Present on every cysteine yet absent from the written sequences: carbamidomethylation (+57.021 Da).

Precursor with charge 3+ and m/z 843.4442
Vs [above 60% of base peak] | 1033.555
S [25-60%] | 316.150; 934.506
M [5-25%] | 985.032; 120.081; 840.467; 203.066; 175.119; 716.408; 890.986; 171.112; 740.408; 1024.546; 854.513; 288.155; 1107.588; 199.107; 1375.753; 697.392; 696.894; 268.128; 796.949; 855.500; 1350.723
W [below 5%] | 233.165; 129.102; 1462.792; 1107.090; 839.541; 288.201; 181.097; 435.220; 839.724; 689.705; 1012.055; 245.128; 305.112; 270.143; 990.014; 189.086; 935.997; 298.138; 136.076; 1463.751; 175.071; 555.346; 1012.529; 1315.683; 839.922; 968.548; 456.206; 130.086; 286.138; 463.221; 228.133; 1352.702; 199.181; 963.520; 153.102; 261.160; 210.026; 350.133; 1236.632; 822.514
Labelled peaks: 120.081 [Imm-F]; 136.076 [Imm-Y]; 171.112 [internal-PT-28]; 175.071 [a2]; 175.119 [y1]; 181.097 [internal-PT-18]; 189.086 [internal-TS]; 199.107 [internal-PT]; 203.066 [b2]; 233.165 [internal-LF-28]; 245.128 [internal-FP]; 261.160 [internal-LF]; 268.128 [internal-PTS-18]; 286.138 [internal-PTS]; 288.155 [a3]; 288.201 [y2]; 298.138 [b3-18]; 316.150 [b3]; 435.220 [a4]; 463.221 [b4]; 696.894 [y11^2]; 697.392 [y11^2+i]; 716.408 [y6]; 740.408 [y12^2]; 796.949 [y13^2]; 840.467 [y14^2]; 890.986 [y15^2]; 934.506 [y16^2]; 985.032 [y17^2]; 1024.546 [y18-18^2]; 1033.555 [y18^2]; 1107.090 [y19^2]; 1107.588 [y19^2+i]; 1375.753 [y11-17]; 1462.792 [y12-17]
Likeliest peptide: SDLFPTSTSLSPFYLRPPSFLR
Estimated confidence: high, 99%
Not ruled out: none
Mods: none
Mass error: -0.1 ppm
Intensity explained: 81%
Backbone bonds with an ion: 13 of 21
Specificity: one end was not made by the enzyme
Stretches of unproven order: S1-D2, P12-R16, P17-F20

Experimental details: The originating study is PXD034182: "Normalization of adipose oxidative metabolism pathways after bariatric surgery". Source species: Homo sapiens. The sample: material: subcutaneous abdominal adipose tissue; clinical group: morbid obesity; time: baseline (at surgery). Digestion protease: trypsin. The instrument was Q Exactive HF, and the fragmentation method was HCD.